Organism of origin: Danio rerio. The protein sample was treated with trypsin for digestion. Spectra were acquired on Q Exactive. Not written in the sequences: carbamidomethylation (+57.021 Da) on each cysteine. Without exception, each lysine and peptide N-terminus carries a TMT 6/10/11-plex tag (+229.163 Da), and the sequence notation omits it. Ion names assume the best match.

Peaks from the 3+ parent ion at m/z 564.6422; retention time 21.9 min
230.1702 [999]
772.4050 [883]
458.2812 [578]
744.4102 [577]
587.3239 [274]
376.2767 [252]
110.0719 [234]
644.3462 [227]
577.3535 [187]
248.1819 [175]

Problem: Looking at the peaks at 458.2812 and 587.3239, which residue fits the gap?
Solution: Subtraction gives 129.0427, which matches the residue mass of glutamate (E) (129.0426).

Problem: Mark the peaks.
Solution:
m/z 230.1702: intact tag
m/z 376.2767: y1
m/z 458.2812: b2
m/z 577.3535: y3
m/z 587.3239: b3
m/z 644.3462: b4
m/z 744.4102: a5
m/z 772.4050: b5

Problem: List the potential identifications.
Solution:
- DLEGQIETSNK (firm, 99%)

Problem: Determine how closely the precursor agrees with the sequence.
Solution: The calculated m/z comes out at 564.6454, for an error of -5.6 ppm.